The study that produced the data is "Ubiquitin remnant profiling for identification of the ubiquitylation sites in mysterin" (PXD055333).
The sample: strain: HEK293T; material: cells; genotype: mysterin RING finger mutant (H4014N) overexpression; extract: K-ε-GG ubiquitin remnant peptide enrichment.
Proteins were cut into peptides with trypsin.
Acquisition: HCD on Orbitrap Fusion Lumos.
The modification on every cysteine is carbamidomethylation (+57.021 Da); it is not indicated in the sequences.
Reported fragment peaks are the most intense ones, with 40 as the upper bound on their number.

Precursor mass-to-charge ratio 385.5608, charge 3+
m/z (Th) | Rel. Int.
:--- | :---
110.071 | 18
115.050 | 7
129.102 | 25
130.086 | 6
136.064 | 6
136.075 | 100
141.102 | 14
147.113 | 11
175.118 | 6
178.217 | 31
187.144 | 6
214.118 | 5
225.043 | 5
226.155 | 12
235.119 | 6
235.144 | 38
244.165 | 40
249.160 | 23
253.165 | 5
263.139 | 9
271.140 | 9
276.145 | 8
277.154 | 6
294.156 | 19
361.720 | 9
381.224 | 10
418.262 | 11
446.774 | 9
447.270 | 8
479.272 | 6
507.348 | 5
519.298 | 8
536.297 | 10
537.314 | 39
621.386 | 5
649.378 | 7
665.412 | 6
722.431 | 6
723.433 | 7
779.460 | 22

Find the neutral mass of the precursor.
1153.661 Da, obtained as 3 × (m/z − 1.00728).

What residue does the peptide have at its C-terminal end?
Lysine, K.

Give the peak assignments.
110.071 imm. H | 129.102 y1-H2O | 130.086 y1-NH3 | 136.075 imm. Y | 147.113 y1 | 226.155 y2-H2O | 235.119 HP internal | 235.144 a2 | 244.165 y2 | 249.160 YL-CO internal | 263.139 b2 | 277.154 YL internal | 294.156 GVH internal | 381.224 y3 | 446.774 y7++ | 536.297 K(gg)GVH internal | 537.314 y5

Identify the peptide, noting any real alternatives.
VYLK(gg)GVHPK
Est. probability: 99%

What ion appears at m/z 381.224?
The signal at m/z 381.224 is annotated y3: the last 3 residues (HPK), charge 1+.